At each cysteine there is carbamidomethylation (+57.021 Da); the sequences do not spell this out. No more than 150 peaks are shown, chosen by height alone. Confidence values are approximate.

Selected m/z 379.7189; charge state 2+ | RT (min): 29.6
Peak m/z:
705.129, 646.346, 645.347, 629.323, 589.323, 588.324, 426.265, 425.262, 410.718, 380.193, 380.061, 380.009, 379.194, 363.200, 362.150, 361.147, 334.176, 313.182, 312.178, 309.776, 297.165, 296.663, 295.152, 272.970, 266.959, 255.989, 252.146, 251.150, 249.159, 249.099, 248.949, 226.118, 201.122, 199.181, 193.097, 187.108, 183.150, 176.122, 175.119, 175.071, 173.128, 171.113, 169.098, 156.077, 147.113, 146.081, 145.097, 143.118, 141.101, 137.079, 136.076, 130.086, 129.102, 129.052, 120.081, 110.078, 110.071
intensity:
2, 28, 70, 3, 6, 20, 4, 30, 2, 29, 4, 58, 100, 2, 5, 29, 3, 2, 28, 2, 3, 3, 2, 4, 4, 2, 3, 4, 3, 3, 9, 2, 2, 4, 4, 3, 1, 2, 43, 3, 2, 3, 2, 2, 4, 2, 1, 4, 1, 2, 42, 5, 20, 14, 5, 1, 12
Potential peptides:
  LGYIHR	good
Modified residues: none | Calculated mass: 757.4235 Da | Precursor error: -0.3 ppm | Bonds covered: 5 of 5 | Precursor neutral mass: 757.423 Da
Marked peaks: y1 at 175.119, y2 at 312.178, y3 at 425.262, y4 at 588.324, y5 at 645.347, b2 at 171.113, b3 at 334.176, y2-NH3 at 295.152, a2 at 143.118, IH internal at 251.150, immonium H at 110.071, immonium Y at 136.076, immonium Y isotope at 137.079, y1 isotope at 176.122, y2 isotope at 313.182, y3 isotope at 426.265, y4 isotope at 589.323, y5 isotope at 646.346

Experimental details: This sample is of Homo sapiens origin. Digestion protease: trypsin. The peptide ions were fragmented by HCD.